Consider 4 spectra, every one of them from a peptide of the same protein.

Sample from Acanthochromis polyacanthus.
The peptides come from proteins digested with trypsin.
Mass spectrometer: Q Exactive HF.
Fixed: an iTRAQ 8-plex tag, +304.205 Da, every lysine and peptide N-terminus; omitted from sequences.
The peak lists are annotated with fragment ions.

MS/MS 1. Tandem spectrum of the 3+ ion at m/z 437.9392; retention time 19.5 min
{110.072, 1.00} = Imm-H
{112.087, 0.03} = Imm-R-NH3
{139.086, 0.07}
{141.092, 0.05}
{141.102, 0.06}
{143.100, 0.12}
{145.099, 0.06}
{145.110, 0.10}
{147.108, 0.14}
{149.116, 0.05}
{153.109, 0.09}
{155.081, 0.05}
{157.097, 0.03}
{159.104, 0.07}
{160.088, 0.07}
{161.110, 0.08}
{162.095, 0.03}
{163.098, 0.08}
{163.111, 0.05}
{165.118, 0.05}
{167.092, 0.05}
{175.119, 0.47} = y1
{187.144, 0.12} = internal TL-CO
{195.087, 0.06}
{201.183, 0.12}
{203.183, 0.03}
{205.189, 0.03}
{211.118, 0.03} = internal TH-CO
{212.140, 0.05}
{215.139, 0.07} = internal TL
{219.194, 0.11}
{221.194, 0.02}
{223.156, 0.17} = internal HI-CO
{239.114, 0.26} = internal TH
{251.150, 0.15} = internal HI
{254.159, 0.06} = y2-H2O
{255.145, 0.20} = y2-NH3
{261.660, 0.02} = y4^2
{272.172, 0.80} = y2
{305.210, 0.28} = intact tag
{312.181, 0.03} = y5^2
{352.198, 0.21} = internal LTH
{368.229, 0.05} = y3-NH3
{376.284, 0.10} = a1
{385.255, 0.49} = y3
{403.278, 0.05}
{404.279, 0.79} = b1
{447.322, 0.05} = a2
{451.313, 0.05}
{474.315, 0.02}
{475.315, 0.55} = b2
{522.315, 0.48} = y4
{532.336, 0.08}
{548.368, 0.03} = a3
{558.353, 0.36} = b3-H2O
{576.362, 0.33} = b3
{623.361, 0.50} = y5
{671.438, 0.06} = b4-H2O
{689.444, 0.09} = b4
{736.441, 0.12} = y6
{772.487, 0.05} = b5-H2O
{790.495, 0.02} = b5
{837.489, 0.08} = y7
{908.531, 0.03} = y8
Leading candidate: VATLTHIPR
Confidence in the match: 0.99

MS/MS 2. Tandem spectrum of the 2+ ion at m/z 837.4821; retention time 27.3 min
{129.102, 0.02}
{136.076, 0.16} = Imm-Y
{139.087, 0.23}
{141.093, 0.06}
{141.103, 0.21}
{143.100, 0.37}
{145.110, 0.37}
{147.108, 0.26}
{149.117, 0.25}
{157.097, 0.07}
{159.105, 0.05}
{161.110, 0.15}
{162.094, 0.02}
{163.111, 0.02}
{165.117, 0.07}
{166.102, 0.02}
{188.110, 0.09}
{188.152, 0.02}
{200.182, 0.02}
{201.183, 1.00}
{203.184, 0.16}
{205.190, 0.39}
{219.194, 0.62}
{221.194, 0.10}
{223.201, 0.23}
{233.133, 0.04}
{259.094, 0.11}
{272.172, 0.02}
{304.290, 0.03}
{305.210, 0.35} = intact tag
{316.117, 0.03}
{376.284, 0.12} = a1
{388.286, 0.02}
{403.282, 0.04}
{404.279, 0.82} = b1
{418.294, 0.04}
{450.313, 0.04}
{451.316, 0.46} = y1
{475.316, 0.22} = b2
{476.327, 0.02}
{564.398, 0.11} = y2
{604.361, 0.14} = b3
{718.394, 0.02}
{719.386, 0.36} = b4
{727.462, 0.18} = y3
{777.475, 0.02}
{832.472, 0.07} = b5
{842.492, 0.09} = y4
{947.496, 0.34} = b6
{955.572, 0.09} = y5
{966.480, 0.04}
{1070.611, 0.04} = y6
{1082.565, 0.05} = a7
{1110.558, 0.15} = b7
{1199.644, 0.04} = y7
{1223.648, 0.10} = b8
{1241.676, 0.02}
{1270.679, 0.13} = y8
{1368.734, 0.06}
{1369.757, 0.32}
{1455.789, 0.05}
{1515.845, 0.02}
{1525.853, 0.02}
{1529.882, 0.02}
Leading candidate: VAEDIDYLK
Confidence in the match: 0.99

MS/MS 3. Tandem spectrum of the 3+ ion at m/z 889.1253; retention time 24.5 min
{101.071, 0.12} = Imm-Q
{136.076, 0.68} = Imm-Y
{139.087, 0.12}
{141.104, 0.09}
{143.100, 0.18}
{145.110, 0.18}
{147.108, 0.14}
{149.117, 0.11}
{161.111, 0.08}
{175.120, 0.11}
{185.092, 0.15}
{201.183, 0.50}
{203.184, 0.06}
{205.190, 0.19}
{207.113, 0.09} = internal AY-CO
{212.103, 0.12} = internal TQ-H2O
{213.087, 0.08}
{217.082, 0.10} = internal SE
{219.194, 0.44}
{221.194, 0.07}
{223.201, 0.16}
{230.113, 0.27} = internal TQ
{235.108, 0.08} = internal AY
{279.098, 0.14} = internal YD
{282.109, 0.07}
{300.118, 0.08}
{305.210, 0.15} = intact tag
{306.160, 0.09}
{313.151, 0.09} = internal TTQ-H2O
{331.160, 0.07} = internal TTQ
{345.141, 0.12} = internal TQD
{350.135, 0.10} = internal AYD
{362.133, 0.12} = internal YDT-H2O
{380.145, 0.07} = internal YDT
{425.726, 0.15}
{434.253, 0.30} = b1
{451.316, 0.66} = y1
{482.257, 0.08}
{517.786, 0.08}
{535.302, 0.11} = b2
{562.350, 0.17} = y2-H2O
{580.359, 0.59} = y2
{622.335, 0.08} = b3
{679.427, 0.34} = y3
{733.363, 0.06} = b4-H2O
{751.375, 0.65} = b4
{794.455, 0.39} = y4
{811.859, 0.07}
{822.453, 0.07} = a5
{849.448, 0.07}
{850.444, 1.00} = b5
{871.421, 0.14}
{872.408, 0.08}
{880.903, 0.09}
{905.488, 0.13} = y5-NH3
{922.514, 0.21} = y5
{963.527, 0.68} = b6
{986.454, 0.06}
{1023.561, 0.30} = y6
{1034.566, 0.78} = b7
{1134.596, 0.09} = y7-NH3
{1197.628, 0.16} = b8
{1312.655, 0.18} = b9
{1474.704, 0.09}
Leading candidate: ETSEVLAYDTTQTQDVEK
Confidence in the match: 0.99

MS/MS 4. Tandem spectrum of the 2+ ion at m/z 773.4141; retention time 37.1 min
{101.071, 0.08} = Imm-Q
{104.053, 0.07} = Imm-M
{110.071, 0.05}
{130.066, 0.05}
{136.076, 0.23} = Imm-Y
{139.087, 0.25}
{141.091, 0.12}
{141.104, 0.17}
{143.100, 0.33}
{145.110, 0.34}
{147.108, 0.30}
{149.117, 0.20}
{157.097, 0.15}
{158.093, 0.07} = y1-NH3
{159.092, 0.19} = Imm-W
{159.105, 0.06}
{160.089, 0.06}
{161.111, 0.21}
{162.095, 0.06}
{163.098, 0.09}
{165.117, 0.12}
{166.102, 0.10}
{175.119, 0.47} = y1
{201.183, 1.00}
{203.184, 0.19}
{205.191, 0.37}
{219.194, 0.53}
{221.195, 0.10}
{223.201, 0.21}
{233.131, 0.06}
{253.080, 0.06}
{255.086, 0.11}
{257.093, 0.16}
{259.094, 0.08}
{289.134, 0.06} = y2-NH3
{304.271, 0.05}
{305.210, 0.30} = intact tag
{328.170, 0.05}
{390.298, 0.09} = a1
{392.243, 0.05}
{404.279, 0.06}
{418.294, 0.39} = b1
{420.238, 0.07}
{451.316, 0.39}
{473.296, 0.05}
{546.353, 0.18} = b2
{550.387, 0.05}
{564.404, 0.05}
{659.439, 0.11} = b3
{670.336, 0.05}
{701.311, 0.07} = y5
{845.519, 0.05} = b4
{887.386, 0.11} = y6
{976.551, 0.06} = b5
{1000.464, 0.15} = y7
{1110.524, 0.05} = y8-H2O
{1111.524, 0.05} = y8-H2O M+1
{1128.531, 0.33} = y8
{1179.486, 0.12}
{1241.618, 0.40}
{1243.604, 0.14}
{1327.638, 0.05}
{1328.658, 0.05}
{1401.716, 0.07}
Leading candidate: LQLWMYTMR
Confidence in the match: 0.99

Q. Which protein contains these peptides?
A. NADH dehydrogenase [ubiquinone] 1 alpha subcomplex subunit 10, mitochondrial (A0A3Q1EU96).

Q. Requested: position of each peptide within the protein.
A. LQLWMYTMR (131-139), ETSEVLAYDTTQTQDVEK (251-268), VAEDIDYLK (269-277), VATLTHIPR (304-312).

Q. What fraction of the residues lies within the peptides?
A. In residues: 45 of 355, or 13%.